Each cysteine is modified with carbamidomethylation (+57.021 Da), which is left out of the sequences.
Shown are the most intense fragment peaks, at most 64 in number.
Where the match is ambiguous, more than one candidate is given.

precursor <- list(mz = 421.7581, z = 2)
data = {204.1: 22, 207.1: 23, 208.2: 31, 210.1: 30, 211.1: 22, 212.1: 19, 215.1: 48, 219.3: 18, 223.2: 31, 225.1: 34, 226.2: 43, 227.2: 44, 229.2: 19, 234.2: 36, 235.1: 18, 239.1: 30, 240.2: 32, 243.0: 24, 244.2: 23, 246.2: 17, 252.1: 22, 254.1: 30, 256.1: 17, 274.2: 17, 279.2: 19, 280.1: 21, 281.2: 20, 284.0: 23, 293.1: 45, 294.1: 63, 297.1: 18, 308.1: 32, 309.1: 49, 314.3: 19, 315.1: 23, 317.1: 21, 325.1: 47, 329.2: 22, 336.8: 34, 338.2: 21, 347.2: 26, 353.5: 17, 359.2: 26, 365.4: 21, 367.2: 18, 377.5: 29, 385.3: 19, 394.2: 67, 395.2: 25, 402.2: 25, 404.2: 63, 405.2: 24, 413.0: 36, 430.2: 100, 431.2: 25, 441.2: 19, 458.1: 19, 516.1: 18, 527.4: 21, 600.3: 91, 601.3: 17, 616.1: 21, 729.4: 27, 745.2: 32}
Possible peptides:
* ELGIALAR - very likely
Modifications: none; Elemental formula: C37H67N11O11; Mass error: -0.6 ppm; Share of listed intensity explained: 20%; Cleavages seen: 4 of 7; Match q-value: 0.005; Protein: Catechol-2,3-dioxygenase (catE, P54721); Location: 85-92; Species: Bacillus subtilis; Neutral mass: 841.502 Da; Residues the ladder does not order: E1-L2, G3-I4, A7-R8
Marked peaks: 430.2 = y4, 600.3 = y6, 215.1 = a2, 225.1 = b2-H2O, 359.2 = y3, 431.2 = y4 13C, 243.0 = b2, 601.3 = y6 13C, 246.2 = y2

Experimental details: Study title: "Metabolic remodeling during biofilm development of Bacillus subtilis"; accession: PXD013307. The sample is from Bacillus subtilis subsp. subtilis NCIB 3610 = ATCC 6051 = DSM 10. The digestion used trypsin. Ion dissociation was performed by HCD. The fragment scans are low resolution (about ±0.5 m/z).